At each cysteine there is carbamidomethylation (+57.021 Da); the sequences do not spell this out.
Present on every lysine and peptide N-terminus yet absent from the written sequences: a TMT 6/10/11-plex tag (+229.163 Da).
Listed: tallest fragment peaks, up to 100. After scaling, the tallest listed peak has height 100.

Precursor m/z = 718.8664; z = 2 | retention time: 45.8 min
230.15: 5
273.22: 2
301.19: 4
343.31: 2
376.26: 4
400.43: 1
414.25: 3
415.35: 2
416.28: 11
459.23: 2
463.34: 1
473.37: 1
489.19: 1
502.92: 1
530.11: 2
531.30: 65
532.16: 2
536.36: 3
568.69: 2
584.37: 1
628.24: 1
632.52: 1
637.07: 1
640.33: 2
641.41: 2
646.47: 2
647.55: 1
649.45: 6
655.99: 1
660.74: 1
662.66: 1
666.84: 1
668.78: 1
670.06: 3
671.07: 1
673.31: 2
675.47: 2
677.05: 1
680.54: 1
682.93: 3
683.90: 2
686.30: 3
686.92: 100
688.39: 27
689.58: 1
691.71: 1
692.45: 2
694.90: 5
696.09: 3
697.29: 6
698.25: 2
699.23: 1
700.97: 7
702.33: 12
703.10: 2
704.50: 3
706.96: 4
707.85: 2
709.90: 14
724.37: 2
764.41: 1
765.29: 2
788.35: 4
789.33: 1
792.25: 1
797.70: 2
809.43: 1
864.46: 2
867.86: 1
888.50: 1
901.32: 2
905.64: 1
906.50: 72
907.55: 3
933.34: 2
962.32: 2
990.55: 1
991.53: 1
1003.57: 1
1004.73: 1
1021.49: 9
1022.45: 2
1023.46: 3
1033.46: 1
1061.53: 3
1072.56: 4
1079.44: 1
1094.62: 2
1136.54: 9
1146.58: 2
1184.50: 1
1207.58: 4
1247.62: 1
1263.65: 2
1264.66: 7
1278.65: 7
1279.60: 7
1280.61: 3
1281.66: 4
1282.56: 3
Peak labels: 376.26 [y1+ +K], 536.36 [y2+ +C], 906.50 [y5+ +PSW], 1021.49 [y6+ +D], 1136.54 [y7+ +D], 301.19 [b1+ +A], 416.28 [b2+ +D], 531.30 [b3+ +D], 1061.53 [b7+], 697.29 [b5-H2O+], 709.90 [precursor-H2O++], 532.16 [b3+ isotope], 698.25 [b5-H2O+ isotope], 907.55 [y5+ isotope], 1022.45 [y6+ isotope]
Proposed peptide: ADDPSWCK
Probability: 99%
Also possible: none
Modifications: only the fixed ones
Monoisotopic mass: 1435.7171 Da
Precursor error: +0.8 ppm
Share of listed intensity explained: 40%
From protein: Transcription factor SOX-4 (SOX4, Q06945)
Protein positions: 46-53
Protein's organism: Homo sapiens
Measured neutral mass: 1435.718 Da
Order not shown by the fragments: P4-W6

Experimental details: The sample originates from Homo sapiens. Conditions of this sample: run type: fraction series; strain: Jurkat; material: cells; health: T-cell acute lymphoblastic leukemia cell line; time: 4 hours; tmt channels: vehicle (DMSO) x3, ALV1 1 µM, ALV2 1 µM; fraction: 7. Protein digestion was performed with trypsin. Fragmentation was carried out by CID, with Orbitrap Fusion Lumos as the instrument. MS2 resolution: low (0.5 m/z tolerance).